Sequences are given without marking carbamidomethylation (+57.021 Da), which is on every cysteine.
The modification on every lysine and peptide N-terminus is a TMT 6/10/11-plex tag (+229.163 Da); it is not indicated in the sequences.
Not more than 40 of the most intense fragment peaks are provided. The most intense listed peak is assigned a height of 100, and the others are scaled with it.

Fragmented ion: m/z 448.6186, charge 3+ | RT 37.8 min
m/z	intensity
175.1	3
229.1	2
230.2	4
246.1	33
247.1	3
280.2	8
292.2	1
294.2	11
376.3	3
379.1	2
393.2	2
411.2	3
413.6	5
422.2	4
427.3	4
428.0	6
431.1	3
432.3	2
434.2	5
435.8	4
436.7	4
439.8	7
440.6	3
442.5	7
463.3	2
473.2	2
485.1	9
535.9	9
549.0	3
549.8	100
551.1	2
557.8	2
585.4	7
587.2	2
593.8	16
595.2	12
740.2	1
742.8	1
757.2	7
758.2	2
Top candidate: KPTIAEAR
Certainty: secure
Theoretical neutral mass: 1342.8338 Da; Precursor error: +0.1 ppm; Share of listed intensity explained: 57%; Bonds covered: 5 of 7; Residues whose order the peaks leave open: P2-T3, I4-A5
Ions assigned:
175.1  y1
246.1  y2
280.2  y5++
294.2  b1++
379.1  y7++
485.1  b5++
549.8  b6++
585.4  b7++

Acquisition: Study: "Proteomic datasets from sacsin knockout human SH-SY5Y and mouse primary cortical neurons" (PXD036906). The origin of the sample is Mus musculus. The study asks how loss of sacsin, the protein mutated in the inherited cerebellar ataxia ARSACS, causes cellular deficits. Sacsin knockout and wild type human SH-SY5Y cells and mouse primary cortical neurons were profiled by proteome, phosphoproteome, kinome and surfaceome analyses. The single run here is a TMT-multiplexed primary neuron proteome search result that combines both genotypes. The enzyme used for digestion was trypsin. Ion dissociation was performed by CID. Low-resolution MS/MS; allow 0.5 m/z on fragment masses.